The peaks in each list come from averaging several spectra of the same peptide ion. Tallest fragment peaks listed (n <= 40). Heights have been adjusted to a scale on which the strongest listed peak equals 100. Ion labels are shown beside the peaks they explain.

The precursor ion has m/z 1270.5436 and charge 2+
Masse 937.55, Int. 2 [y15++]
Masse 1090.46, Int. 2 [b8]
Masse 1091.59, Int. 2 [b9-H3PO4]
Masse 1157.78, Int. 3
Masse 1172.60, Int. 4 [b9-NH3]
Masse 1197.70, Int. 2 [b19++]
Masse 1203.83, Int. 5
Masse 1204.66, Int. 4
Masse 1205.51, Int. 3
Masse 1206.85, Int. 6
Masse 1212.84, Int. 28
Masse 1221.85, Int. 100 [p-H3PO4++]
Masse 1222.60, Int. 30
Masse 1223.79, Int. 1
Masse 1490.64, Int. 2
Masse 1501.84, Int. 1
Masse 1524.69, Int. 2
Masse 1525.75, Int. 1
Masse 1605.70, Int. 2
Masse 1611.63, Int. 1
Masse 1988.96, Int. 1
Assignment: RKS[Phospho]TNEMYVNADDSYFYQTK (unlikely, 25%); or RKSTNEMYVNADDSYFYQT[Phospho]K (unlikely, 15%); or RKST[Phospho]NEMYVNADDSYFYQTK (unlikely, 15%); or RKSTNEMYVNADDSY[Phospho]FYQTK (unlikely, 15%)

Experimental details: Sample origin: Plasmodium falciparum. MS2 fragmentation method: CID. Fragment masses are of low resolution, good to about 0.5 m/z.